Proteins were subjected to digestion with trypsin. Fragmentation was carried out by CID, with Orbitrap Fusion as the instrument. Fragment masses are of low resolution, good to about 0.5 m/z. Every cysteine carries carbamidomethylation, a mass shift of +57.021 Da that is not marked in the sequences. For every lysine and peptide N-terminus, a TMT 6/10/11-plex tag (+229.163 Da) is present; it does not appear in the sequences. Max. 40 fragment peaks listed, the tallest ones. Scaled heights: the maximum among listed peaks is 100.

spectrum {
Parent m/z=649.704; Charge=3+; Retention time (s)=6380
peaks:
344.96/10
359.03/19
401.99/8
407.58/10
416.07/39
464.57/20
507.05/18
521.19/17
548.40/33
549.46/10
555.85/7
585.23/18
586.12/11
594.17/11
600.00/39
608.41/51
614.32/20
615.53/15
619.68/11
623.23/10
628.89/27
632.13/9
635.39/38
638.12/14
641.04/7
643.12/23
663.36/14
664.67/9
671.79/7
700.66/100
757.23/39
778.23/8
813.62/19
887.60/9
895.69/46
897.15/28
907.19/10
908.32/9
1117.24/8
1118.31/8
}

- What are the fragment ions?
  {"359.03": "b2++", "416.07": "b3++", "464.57": "b4++", "521.19": "b5++", "548.40": "y4", "549.46": "y4 iso1", "585.23": "b6++", "643.12": "b7++", "663.36": "y5", "671.79": "y11-H2O++", "700.66": "b8++", "757.23": "b9++", "778.23": "y6", "813.62": "b10++"}

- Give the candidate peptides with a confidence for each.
  KENPIEDDLIFR
Confidence: 99%

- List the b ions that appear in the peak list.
  b2, b3, b4, b5, b6, b7, b8, b9 and b10.

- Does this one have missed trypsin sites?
  Cleavage did not occur after K1; the total is 1.